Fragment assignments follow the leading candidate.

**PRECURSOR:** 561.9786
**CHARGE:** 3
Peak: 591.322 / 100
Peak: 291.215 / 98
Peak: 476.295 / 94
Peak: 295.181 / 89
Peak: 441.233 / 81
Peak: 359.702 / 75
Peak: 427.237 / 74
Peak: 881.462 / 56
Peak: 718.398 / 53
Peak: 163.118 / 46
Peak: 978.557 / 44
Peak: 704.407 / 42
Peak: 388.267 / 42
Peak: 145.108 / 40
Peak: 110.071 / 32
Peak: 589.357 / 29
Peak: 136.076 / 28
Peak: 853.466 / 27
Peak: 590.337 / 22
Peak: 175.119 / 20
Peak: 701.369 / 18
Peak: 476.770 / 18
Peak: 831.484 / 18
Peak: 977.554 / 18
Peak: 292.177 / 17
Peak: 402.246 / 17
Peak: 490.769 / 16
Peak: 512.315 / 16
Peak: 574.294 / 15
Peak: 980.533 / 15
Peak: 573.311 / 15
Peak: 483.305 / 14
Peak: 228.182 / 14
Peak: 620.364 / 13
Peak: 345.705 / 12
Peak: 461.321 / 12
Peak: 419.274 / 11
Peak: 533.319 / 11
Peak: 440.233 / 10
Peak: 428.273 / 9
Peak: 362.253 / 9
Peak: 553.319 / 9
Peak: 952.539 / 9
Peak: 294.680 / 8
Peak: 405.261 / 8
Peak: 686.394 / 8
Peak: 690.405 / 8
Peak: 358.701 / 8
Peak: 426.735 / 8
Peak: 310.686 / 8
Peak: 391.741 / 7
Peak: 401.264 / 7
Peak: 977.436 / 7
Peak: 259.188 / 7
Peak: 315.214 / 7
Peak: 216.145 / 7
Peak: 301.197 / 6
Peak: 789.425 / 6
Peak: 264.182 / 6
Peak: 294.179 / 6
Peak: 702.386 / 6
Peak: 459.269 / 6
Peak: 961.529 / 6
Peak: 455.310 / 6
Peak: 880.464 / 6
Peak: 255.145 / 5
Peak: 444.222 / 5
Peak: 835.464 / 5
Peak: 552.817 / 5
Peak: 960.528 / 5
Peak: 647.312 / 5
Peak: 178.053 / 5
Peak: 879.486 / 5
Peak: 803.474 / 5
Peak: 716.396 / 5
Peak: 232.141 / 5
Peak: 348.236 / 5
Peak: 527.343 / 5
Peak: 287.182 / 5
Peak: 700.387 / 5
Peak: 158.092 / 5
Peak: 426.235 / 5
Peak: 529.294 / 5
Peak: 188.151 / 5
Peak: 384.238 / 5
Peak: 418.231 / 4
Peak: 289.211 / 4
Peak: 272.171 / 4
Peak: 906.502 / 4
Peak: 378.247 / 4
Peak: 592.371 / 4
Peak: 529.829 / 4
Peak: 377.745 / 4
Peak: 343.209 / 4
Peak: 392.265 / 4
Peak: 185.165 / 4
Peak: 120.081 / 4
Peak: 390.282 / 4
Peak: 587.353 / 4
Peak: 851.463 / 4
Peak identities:
291.215  y1
419.274  y2
476.295  y3
591.322  y4
704.407  y5
803.474  y6
589.357  b3
295.181  b3²⁺
718.398  b4
359.702  b4²⁺
881.462  b5
441.233  b5²⁺
980.533  b6
490.769  b6²⁺
401.264  y2-H2O
459.269  y3-NH3
573.311  y4-H2O
574.294  y4-NH3
700.387  b4-H2O
701.369  b4-NH3
690.405  a4
853.466  a5
952.539  a6
136.076  Y immonium
145.108  intact tag
Peptide: [iTRAQ4plex]-K[iTRAQ4plex]GDEYVIN[Deamidated]GQK[iTRAQ4plex] (99%)
Mass error: -3.9 ppm
Bonds covered: 8 of 10
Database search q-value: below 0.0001
Protein match: Medium-chain specific acyl-CoA dehydrogenase, mitochondrial (Acadm, P45952)
Position in protein: 179-189

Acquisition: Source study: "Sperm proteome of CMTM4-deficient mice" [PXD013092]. Sample origin: Mus musculus. Sample details: material: sperm; itraq mix: Cmtm4 knockout and wild type. Proteins were digested with trypsin. The instrument used was Q Exactive.